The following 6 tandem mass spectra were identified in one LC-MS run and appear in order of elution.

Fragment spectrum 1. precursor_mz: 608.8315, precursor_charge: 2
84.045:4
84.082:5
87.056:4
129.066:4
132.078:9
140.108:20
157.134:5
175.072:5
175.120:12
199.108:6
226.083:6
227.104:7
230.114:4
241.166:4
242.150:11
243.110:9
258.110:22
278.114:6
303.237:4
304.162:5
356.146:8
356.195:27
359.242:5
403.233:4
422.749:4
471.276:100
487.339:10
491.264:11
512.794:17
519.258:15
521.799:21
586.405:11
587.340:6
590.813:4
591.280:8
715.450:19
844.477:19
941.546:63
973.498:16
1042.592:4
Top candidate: SSTPEEVKK(+56.03)R 85%
Theoretical neutral mass: 1215.6459 Da; Error: +2.1 ppm; Intensity explained: 62%; Bonds covered: 8 of 9; Protein: Cofilin-1 (CFL1, P23528)
Ions assigned:
| m/z | ion |
|---|---|
| 84.045 | Imm-E-H2O |
| 84.082 | Imm-K-NH3 |
| 175.072 | b2 |
| 175.120 | y1 |
| 199.108 | internal TP |
| 227.104 | internal PE |
| 258.110 | b3-H2O |
| 356.146 | internal PEE |
| 359.242 | y2 |
| 422.749 | y6^2 |
| 471.276 | y7^2 |
| 487.339 | y3 |
| 512.794 | y8-H2O^2 |
| 521.799 | y8^2 |
| 586.405 | y4 |
| 715.450 | y5 |
| 941.546 | y7 |
| 1042.592 | y8 |

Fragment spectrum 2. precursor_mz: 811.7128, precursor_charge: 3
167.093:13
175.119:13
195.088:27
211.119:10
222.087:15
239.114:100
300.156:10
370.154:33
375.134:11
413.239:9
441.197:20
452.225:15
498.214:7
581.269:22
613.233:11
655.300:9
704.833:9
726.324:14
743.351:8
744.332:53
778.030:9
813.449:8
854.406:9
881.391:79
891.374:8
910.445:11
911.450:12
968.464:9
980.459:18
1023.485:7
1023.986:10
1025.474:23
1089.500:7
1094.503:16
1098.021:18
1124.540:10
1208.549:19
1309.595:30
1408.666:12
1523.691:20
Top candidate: THMQDLK(+56.03)DVTNNVHYENYR 90%
Theoretical neutral mass: 2432.1179 Da; Error: -0.5 ppm; Intensity explained: 88%; Bonds covered: 16 of 18; Protein: Septin-7 (SEPTIN7, Q16181)
Ions assigned:
| m/z | ion |
|---|---|
| 175.119 | y1 |
| 211.119 | a2 |
| 239.114 | b2 |
| 300.156 | internal K(+56.03)D |
| 370.154 | b3 |
| 375.134 | internal MQD |
| 413.239 | internal DLK(+56.03) |
| 441.197 | y6^2 |
| 452.225 | y3 |
| 498.214 | b4 |
| 581.269 | y4 |
| 655.300 | y10^2 |
| 704.833 | y11^2 |
| 726.324 | b6 |
| 744.332 | y5 |
| 778.030 | y18^3 |
| 854.406 | y13^2 |
| 881.391 | y6 |
| 910.445 | b7 |
| 911.450 | b7 M+1 |
| 968.464 | y15^2 |
| 980.459 | y7 |
| 1023.485 | y16-H2O^2 |
| 1023.986 | y16-NH3^2 |
| 1025.474 | b8 |
| 1089.500 | y17-NH3^2 |
| 1094.503 | y8 |
| 1098.021 | y17^2 |
| 1124.540 | b9 |
| 1208.549 | y9 |
| 1309.595 | y10 |
| 1408.666 | y11 |
| 1523.691 | y12 |

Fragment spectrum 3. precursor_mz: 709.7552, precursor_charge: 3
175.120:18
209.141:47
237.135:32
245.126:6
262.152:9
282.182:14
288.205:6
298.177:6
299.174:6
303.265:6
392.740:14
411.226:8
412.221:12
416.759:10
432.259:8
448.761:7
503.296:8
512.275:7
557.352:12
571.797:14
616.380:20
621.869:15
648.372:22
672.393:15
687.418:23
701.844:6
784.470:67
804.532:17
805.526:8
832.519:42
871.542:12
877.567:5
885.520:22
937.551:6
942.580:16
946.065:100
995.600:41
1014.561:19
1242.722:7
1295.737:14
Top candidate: HVGLRVGIPK(+56.03)ETPALTINR 90%
Theoretical neutral mass: 2126.2324 Da; Error: +5.3 ppm; Intensity explained: 79%; Bonds covered: 10 of 18; Protein: 3-ketoacyl-CoA thiolase, mitochondrial (ACAA2, P42765)
Ions assigned:
| m/z | ion |
|---|---|
| 175.120 | y1 |
| 209.141 | a2 |
| 237.135 | b2 |
| 282.182 | internal PK(+56.03) |
| 392.740 | y7^2 |
| 411.226 | internal PK(+56.03)E |
| 416.759 | b8^2 |
| 503.296 | y4 |
| 512.275 | internal PK(+56.03)ET |
| 557.352 | b10^2 |
| 616.380 | y5 |
| 621.869 | b11^2 |
| 648.372 | y11^2 |
| 672.393 | b12^2 |
| 687.418 | y6 |
| 784.470 | y7 |
| 832.519 | b8 |
| 885.520 | y8 |
| 937.551 | y17-NH3^2 |
| 946.065 | y17^2 |
| 995.600 | y18^2 |
| 1014.561 | y9 |
| 1295.737 | y11 |

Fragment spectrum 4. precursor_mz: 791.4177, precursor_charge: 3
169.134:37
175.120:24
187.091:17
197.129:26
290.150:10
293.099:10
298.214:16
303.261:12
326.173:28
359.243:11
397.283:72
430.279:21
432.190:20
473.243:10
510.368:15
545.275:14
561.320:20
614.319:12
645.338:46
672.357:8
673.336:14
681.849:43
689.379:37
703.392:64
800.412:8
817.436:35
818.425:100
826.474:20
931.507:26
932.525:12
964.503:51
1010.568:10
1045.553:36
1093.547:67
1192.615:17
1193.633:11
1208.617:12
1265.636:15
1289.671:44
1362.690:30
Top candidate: VLK(+56.03)ISNDPSPGYNIEQMAK(+56.03)R 90%
Theoretical neutral mass: 2371.2206 Da; Error: +4.5 ppm; Intensity explained: 52%; Bonds covered: 14 of 19; Protein: tRNA N6-adenosine threonylcarbamoyltransferase (OSGEP, Q9NPF4)
Ions assigned:
| m/z | ion |
|---|---|
| 175.120 | y1 |
| 298.214 | internal LK(+56.03) |
| 359.243 | y2 |
| 397.283 | b3 |
| 430.279 | y3 |
| 432.190 | internal PGYN |
| 510.368 | b4 |
| 545.275 | internal PGYNI |
| 561.320 | y4 |
| 672.357 | y5-NH3 |
| 673.336 | y11-NH3^2 |
| 681.849 | y11^2 |
| 689.379 | y5 |
| 800.412 | y6-H2O |
| 818.425 | y6 |
| 826.474 | b7 |
| 931.507 | y7 |
| 1045.553 | y8 |
| 1208.617 | y9 |
| 1265.636 | y10 |
| 1362.690 | y11 |

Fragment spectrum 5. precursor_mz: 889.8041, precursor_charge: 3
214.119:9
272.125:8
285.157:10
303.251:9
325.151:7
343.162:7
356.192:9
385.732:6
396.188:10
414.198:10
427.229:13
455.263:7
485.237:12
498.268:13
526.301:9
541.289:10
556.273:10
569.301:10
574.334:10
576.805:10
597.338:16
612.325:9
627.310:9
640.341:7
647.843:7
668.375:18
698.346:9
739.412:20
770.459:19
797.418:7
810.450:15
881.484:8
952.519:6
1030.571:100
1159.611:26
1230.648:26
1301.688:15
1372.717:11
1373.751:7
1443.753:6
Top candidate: EAAAAAAAAVAAAAAAAAAAEPYPVSGAK(+56.03)R at M+1 90%
Theoretical neutral mass: 2665.3824 Da; Intensity explained: 62%; Bonds covered: 16 of 29; Protein: RNA demethylase ALKBH5 (ALKBH5, Q6P6C2)
Ions assigned:
| m/z | ion |
|---|---|
| 214.119 | internal AAA |
| 272.125 | b3 |
| 285.157 | internal AAAA |
| 325.151 | b4-H2O |
| 343.162 | b4 |
| 385.732 | y7^2 |
| 396.188 | b5-H2O |
| 414.198 | b5 |
| 485.237 | b6 |
| 556.273 | b7 |
| 574.334 | y5 |
| 627.310 | b8 |
| 698.346 | b9 |
| 770.459 | y7 |
| 797.418 | b10 |
| 1030.571 | y9 |
| 1159.611 | y10 |
| 1230.648 | y11 |
| 1301.688 | y12 |
| 1372.717 | y13 |
| 1443.753 | y14 |

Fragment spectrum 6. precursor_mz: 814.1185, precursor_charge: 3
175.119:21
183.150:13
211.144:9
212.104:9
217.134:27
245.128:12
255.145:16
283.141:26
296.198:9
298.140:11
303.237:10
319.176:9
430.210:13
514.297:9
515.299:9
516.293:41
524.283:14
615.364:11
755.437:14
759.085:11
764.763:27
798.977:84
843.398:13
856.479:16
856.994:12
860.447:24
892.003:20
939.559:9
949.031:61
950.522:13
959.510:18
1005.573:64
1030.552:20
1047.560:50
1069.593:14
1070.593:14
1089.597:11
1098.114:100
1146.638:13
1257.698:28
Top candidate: FPGQLNADLRK(+56.03)LAVNMVPFPR at M+1 90%
Theoretical neutral mass: 2438.3257 Da; Intensity explained: 72%; Bonds covered: 14 of 20
Ions assigned:
| m/z | ion |
|---|---|
| 175.119 | y1 |
| 217.134 | a2 |
| 245.128 | b2 |
| 255.145 | y2-NH3 |
| 283.141 | internal PGQ |
| 430.210 | b4 |
| 516.293 | y4 |
| 615.364 | y5 |
| 764.763 | y20^3 |
| 798.977 | y13^2 |
| 843.398 | b8 |
| 856.479 | y14^2 |
| 860.447 | y7 |
| 892.003 | y15^2 |
| 949.031 | y16^2 |
| 959.510 | y8 |
| 1005.573 | y17^2 |
| 1030.552 | y9 |
| 1069.593 | y18^2 |
| 1089.597 | y19-NH3^2 |
| 1098.114 | y19^2 |
| 1146.638 | y20^2 |

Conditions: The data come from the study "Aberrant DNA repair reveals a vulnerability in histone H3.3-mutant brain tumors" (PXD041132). The analysed material came from Homo sapiens. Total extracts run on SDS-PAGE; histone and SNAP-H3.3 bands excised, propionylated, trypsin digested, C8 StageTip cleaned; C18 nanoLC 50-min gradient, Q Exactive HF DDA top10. Conditions of this sample: strain: U2OS; material: cells (histone gel bands from total extract). Enzymatic digestion was performed using trypsin. The mass spectrometer used was Q Exactive HF, with HCD as the fragmentation method.